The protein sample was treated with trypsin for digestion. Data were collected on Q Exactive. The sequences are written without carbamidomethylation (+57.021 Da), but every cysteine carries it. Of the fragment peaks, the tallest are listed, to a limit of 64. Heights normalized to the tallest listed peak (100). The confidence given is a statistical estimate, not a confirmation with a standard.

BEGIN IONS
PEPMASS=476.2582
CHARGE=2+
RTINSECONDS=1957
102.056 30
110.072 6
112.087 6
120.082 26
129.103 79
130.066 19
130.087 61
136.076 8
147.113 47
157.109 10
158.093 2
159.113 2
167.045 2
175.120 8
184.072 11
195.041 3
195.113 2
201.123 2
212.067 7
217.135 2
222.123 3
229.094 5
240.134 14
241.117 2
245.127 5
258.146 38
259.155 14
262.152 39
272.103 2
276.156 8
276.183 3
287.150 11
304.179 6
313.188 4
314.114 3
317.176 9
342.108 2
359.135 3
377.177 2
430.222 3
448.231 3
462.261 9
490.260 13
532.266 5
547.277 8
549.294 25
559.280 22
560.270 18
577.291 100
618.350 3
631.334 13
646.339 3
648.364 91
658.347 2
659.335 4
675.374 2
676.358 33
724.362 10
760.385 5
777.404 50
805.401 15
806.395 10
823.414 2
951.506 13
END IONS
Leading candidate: RFWSVEK, probability 99%
PTMs: none; Theoretical neutral mass: 950.4974 Da; Mass error: +4.7 ppm; Explained intensity: 73%; Measured neutral mass: 950.502 Da; Order not shown by the fragments: R1-F2
Peak annotations: 577.291 b4+, 648.364 a5+, 129.103 y1-H2O+, 130.087 y1-NH3+, 777.404 y6-H2O+, 147.113 y1+, 258.146 y2-H2O+, 676.358 b5+, 102.056 Imm-E, 120.082 Imm-F, 549.294 a4+, 559.280 b4-H2O+, 560.270 b4-NH3+, 805.401 b6+, 951.506 prec+, 490.260 b3+, 287.150 b2-NH3+, 462.261 y4+, 276.156 y2+, 112.087 Imm-R-NH3, 304.179 b2+, 659.335 b5-NH3+, 276.183 a2+, 658.347 b5-H2O+